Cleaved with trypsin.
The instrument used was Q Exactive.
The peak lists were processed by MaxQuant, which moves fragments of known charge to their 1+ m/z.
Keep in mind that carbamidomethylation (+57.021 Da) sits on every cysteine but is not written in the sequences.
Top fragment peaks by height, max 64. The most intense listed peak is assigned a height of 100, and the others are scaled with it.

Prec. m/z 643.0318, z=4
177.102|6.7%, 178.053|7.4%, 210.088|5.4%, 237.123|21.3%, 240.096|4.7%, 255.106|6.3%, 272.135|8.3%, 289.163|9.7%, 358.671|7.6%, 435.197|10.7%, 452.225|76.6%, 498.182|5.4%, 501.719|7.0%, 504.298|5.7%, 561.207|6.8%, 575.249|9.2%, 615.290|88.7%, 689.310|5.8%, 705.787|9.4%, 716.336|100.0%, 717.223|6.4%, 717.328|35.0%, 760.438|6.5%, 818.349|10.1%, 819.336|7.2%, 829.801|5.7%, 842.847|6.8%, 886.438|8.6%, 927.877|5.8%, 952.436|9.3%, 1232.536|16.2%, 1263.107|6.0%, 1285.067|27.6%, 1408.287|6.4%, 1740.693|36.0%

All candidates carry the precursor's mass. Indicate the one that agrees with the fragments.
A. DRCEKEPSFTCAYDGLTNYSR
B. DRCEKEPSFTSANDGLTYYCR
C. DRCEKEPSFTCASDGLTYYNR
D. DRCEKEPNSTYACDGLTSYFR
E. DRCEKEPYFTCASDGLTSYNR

Option C: DRCEKEPSFTCASDGLTYYNR. Matching the b and y ions to the spectrum gives 7 for A, 8 for B, 14 for C, 4 for D and 6 for E.

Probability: 0.99
Fragment matches: 716.336: y5; 615.290: y4; 452.225: y3; 1740.693: b15; 1232.536: b10-H2O; 435.197: y3-NH3; 818.349: b6; 289.163: y2; 705.787: b11^2+; 575.249: b9^2+; 886.438: y7; 272.135: b2; 358.671: y5^2+; 819.336: y14-NH3^2+; 501.719: b8^2+; 561.207: b4; 255.106: b2-NH3; 689.310: b5